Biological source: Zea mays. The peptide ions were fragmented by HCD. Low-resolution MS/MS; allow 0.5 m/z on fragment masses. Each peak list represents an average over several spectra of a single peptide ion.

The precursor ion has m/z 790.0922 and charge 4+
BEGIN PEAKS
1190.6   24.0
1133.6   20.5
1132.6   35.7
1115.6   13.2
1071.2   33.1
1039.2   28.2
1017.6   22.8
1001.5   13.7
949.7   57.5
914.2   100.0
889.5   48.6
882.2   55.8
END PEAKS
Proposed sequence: (ac)-M(ox)EDERNTQQHQGGEQAQDQENEVKDR, probability 60%
What each peak is:
BEGIN PEAKS
1190.6   24.0 b9
1133.6   20.5 y9+i
1132.6   35.7 y9
1115.6   13.2 y9-NH3
1071.2   33.1 b18^2
1039.2   28.2 ?
1017.6   22.8 y8
1001.5   13.7 ?
949.7   57.5 b16^2
914.2   100.0 b15^2
889.5   48.6 y7
882.2   55.8 ?
END PEAKS